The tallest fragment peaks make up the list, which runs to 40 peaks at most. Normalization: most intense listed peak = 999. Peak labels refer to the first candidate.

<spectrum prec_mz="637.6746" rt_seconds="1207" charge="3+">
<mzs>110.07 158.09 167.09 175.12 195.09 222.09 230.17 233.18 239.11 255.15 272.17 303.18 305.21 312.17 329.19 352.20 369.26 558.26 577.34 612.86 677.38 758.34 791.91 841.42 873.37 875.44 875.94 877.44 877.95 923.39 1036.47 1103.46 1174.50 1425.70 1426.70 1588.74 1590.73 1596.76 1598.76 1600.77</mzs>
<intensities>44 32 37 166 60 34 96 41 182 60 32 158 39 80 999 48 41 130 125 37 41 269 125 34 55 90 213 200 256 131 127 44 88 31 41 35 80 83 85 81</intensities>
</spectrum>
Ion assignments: 175.12 is y1, 272.17 is y2, 329.19 is y3, 558.26 is y6, 758.34 is y8, 873.37 is y9, 1103.46 is y11, 1174.50 is y12, 369.26 is b1²⁺, 577.34 is b5²⁺, 612.86 is b6²⁺, 677.38 is b7²⁺, 791.91 is b10²⁺, 158.09 is y1-NH3, 255.15 is y2-NH3, 312.17 is y3-NH3, 305.21 is intact tag
Candidates:
  [TMTpro]-K[TMTpro]ATEDAEGGDGPR [99%]
Elemental formula: C67[13C]14H133N19[15N]4O29
Monoisotopic mass: 1909.9991 Da
Share of listed intensity explained: 52%
Bond coverage: 9 of 12
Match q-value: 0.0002
Protein match: Arginine/serine-rich protein PNISR (PNISR, Q8TF01)
Protein positions: 269-281
Taxon: Homo sapiens
Precursor neutral mass: 1910.002 Da
Order not shown by the fragments: T3-E4, G8-D10

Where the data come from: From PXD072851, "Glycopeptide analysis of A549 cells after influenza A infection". Recorded for this sample: organism: Homo sapiens; influenza A virus; strain: A549; material: cells; fraction: F14. The proteins were cleaved with trypsin. MS/MS fragmentation: HCD.